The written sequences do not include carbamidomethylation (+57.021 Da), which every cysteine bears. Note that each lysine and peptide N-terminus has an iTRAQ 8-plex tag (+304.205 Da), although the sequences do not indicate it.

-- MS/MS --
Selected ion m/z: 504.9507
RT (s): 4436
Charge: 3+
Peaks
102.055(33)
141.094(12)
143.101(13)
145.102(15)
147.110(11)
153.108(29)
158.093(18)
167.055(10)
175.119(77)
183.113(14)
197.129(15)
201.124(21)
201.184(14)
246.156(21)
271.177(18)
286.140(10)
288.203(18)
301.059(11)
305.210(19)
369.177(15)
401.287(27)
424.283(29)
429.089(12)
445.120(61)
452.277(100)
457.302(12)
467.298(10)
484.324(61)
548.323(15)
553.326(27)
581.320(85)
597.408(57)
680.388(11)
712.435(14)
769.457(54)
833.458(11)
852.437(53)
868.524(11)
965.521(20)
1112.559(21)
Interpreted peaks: [(452.277, "b1"), (581.320, "b2"), (175.119, "y1"), (484.324, "y4-CH4SO"), (597.408, "y5-CH4SO"), (769.457, "y7-CH4SO"), (852.437, "b5"), (102.055, "imm. E"), (424.283, "a1"), (401.287, "y3"), (553.326, "a2"), (1112.559, "b7"), (965.521, "b6"), (305.210, "whole tag"), (288.203, "y2"), (158.093, "y1-NH3"), (271.177, "y2-NH3"), (548.323, "y4"), (712.435, "y6-CH4SO"), (868.524, "y8-CH4SO"), (680.388, "b3"), (833.458, "y7"), (286.140, "internal-EVG")]
Top candidate: FEVGDIM[Oxidation]LIR
Est. probability: 0.99
Modifications: oxidation on M7
Molecular formula: C61[13C]7H113N16[15N]O19S
Theoretical neutral mass: 1511.8325 Da
Error: -1.4 ppm
Backbone bonds with an ion: 8 of 9
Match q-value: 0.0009
Source protein: Purine nucleoside phosphorylase (Pnp, P85973)

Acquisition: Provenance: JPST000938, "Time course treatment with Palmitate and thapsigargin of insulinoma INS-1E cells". Taxon: Rattus rattus. Sample conditions: material: INS-1E insulinoma cells; strain: INS-1E. The proteins had been digested by trypsin. Peptides were fragmented with HCD and the spectra were recorded on LTQ Orbitrap Velos.